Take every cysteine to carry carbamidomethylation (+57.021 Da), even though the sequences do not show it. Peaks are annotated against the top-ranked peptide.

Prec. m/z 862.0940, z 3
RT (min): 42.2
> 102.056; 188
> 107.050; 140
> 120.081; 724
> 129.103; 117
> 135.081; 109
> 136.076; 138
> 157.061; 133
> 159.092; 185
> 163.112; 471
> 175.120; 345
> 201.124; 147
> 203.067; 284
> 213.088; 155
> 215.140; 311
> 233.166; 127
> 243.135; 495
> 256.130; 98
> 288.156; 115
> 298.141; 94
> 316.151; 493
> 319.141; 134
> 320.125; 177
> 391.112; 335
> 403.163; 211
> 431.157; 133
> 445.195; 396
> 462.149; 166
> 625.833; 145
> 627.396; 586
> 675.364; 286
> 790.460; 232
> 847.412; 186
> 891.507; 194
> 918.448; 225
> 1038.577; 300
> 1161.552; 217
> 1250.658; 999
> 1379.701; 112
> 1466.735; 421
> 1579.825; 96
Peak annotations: y1 at 175.120, y5 at 627.396, y6 at 790.460, y7 at 891.507, y8 at 1038.577, y10 at 1250.658, y10^2 at 625.833, y11 at 1379.701, y12 at 1466.735, y13 at 1579.825, b2 at 203.067, b3 at 316.151, b4 at 445.195, b3-18 at 298.141, a3 at 288.156, internal IS at 201.124, internal PD at 213.088, internal IE-28 at 215.140, internal IE at 243.135, internal NGF at 319.141, immonium E at 102.056, immonium F at 120.081, immonium Y at 136.076
Peptide call: SDIEIENGFISEPDFTYPLNKR
Estimated probability: 0.99
Modified residues: none
Formula: C116H174N28O39
Precursor error: +4.2 ppm
Cleavages seen: 12 of 21
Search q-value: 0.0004
Protein: Complement factor H (CFH, F7E3H8)
Location: 459-480

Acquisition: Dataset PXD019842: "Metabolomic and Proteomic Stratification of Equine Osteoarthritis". Derived from Equus caballus. Conditions of this sample: material: synovial fluid; extract: native (no depletion). Peptides were produced with trypsin as the protease. For these measurements the instrument was Q Exactive.